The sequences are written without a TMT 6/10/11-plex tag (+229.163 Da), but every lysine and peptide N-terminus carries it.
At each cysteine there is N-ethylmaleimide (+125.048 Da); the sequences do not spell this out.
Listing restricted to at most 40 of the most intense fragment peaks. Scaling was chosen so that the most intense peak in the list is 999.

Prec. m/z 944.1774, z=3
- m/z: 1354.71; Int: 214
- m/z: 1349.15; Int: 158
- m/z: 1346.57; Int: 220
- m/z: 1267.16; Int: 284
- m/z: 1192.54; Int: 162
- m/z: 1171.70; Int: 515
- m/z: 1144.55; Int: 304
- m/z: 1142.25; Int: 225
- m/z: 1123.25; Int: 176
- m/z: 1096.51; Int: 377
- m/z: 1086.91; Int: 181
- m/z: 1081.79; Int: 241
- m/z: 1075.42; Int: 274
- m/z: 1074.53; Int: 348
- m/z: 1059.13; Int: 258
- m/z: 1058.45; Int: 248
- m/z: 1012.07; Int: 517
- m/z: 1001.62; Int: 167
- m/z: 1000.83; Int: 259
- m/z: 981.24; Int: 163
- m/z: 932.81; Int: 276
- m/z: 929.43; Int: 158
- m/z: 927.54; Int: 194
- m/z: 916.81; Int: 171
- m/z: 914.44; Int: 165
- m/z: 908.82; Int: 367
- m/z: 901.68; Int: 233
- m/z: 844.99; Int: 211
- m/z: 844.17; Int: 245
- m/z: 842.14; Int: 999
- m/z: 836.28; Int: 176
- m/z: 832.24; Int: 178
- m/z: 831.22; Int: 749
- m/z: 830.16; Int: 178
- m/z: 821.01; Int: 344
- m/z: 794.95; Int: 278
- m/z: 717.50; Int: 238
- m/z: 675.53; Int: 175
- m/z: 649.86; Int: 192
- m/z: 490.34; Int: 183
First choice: TCSVESLSAINQVEALNNLNK
ID confidence: 90%
Precursor error: +5.5 ppm
Explained intensity: 32%
Backbone bonds with an ion: 6 of 20
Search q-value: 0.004
Protein: Dual E2 ubiquitin-conjugating enzyme/E3 ubiquitin-protein ligase BIRC6 (Birc6, O88738)
Position in protein: 754-774
Neutral mass: 2829.510 Da
Order taken from the database: T1-L7, S8-V13, A15-L16, N18-L19, N20-K21
Matched peaks: y2 at 490.34, y4 at 717.50, y5 at 831.22, y5 M+1 at 832.24, b13++ at 844.17, b14++ at 908.82, y6-NH3 at 927.54, b16++ at 1000.83, b7 at 1074.53, b7 M+1 at 1075.42, y8 at 1144.55, y10-NH3 at 1354.71

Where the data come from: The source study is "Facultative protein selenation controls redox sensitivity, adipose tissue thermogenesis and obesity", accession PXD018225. In terms of species, the sample is from Mus musculus. The digesting enzyme was trypsin. Which instrument and fragmentation? LTQ Orbitrap Velos and CID. Low-resolution MS/MS; allow 0.5 m/z on fragment masses.